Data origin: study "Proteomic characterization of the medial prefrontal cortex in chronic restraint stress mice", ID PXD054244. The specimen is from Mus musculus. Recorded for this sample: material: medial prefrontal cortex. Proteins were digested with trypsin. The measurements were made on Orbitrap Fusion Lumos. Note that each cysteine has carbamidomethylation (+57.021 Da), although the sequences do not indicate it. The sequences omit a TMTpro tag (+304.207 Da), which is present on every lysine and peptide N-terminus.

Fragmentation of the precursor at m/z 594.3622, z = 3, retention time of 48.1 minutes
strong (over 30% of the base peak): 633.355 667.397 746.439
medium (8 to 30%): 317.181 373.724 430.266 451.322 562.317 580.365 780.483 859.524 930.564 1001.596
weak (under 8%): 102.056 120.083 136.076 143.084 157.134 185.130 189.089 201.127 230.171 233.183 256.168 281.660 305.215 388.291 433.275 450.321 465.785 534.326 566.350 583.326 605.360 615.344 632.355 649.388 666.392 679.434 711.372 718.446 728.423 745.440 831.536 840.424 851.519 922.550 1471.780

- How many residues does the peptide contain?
  Its length is 11 residues.

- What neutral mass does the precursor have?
  The m/z less the proton mass (1.00728), all multiplied by 3, is 1780.065 Da.

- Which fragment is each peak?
    451.322 y_1 +K
  580.365 y_2 +E
  667.397 y_3 +S
  780.483 y_4 +I
  851.519 y_5 +A
  922.550 y_6 +A
  433.275 b_1 +Q
  562.317 b_2 +E
  633.355 b_3 +A
  746.439 b_4 +L
  859.524 b_5 +L
  930.564 b_6 +A
  1001.596 b_7 +A
  649.388 y_3-H2O
  566.350 y_8-NH3^2+
  666.392 y_10-NH3^2+
  615.344 b_3-H2O
  728.423 b_4-H2O
  534.326 a_2
  605.360 a_3
  718.446 a_4
  143.084 AA internal
  157.134 AL-CO internal
  185.130 AL internal
  256.168 LAA internal
  102.056 E immonium
  305.215 whole tag

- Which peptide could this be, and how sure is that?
  QEALLAAISEK
How sure: very high, 99%

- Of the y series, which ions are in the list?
  y1, y2, y3, y4, y5 and y6.

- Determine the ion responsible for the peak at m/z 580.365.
  The peak at m/z 580.365 is assigned to y_2, which represents the last 2 residues (EK), charge 1+.

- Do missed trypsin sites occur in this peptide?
  No missed cleavages.